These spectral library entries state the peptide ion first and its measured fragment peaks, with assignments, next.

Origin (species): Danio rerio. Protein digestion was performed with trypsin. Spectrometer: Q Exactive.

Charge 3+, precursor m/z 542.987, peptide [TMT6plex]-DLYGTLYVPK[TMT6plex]
110.072 | 49
119.050 | 89
120.081 | 45
136.076 | 679 [immonium Y]
190.160 | 25
230.171 | 339 [whole tag]
235.144 | 27
237.168 | 106 [y(2)++]
317.204 | 27 [a(1)]
345.197 | 231 [b(1)]
376.276 | 420 [y(1)]
380.056 | 28
430.286 | 77 [a(2)]
458.281 | 280 [b(2)]
473.329 | 999 [y(2)]
621.347 | 189 [b(3)]
678.368 | 244 [b(4)]
735.388 | 96
751.422 | 157 [a(5)]
761.403 | 325 [b(5)-H2O]
779.414 | 354 [b(5)]
848.474 | 30
864.501 | 33 [a(6)]
874.491 | 31 [b(6)-H2O]
892.499 | 90 [b(6)]
Assignment confidence: 99%

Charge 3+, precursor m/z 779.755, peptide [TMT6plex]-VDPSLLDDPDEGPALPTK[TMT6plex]
110.071 | 39
136.076 | 49
141.103 | 40 [int. PA-CO]
155.082 | 66 [int. GP]
169.097 | 138 [int. PA]
175.157 | 66
185.092 | 50 [int. PS]
188.160 | 44
213.087 | 160 [int. DP]
226.119 | 59 [int. GPA]
230.170 | 756 [whole tag]
266.113 | 44
301.243 | 57 [a(1)]
315.261 | 45
329.239 | 48 [b(1)]
342.130 | 53 [int. PDE]
343.255 | 135
376.276 | 370 [y(1)]
399.151 | 46 [int. PDEG]
414.293 | 63
433.298 | 137
444.266 | 513 [b(2)]
477.323 | 316 [y(2)]
574.377 | 999 [y(3)]
577.353 | 62
579.298 | 59
610.343 | 59 [b(4)-H2O]
623.340 | 172
628.351 | 152 [b(4)]
687.464 | 67 [y(4)]
706.396 | 47
713.438 | 68 [a(5)]
739.919 | 55
741.435 | 306 [b(5)]
855.532 | 53
969.547 | 69 [b(7)]
1084.576 | 222 [b(8)]
Assignment confidence: 99%